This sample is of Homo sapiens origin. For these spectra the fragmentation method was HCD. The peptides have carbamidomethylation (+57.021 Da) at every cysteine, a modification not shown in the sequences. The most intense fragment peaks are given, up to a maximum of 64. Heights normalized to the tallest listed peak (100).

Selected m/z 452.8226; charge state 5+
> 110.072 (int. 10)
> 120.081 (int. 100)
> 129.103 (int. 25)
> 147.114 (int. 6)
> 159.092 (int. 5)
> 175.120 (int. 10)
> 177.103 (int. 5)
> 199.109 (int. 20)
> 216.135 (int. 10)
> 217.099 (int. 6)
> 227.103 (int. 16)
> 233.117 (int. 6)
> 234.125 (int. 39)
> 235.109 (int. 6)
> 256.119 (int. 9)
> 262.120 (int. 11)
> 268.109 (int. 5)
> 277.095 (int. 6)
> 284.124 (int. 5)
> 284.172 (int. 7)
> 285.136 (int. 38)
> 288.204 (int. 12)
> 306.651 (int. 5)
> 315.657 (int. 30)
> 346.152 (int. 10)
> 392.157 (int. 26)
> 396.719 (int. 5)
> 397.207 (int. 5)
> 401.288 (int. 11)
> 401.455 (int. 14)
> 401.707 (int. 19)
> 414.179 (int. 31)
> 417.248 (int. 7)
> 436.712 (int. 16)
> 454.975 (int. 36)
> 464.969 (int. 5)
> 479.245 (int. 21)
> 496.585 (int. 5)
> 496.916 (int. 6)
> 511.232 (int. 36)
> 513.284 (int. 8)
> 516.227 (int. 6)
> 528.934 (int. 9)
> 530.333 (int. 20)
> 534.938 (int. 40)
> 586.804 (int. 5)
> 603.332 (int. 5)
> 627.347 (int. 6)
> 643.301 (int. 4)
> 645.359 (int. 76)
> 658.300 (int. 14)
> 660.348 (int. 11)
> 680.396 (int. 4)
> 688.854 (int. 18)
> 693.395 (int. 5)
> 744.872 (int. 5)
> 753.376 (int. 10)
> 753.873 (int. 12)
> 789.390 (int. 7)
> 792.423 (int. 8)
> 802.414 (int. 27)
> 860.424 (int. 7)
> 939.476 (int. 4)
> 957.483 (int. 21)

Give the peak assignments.
y1 +K at 147.114; y2 +H at 284.172; y4 +TQ at 513.284; y5 +F at 660.348; y6 +E at 789.390; y7 +A at 860.424; y8 +P at 957.483; y8²⁺ at 479.245; y10²⁺ +SK at 586.804; y12²⁺ +GF at 688.854; y13²⁺ +E at 753.376; y14³⁺ +P at 534.938; b2 +FH at 285.136; b3 +E at 414.179; b4 +P at 511.232; b4²⁺ at 256.119; b5 +F at 658.300; y1-H2O at 129.103; y8-H2O at 939.476; b11-H2O²⁺ at 643.301; int. EP-CO at 199.109; int. SK at 216.135; int. FS-H2O at 217.099; int. EP at 227.103; int. FS at 235.109; int. PEG at 284.124; immonium H at 110.072; immonium F at 120.081; y13²⁺ M+1 at 753.873

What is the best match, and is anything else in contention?
FHEPFPEGFSKPAEFTQHK [firm, 99%]

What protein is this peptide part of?
NADPH oxidase 4 (NOX4, Q9NPH5), residues 247 to 265.

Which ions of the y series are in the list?
y1, y2, y4, y5, y6, y7, y8, y10, y12, y13 and y14.

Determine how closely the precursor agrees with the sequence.
The deviation from the calculated m/z of 452.8223 is +0.8 ppm.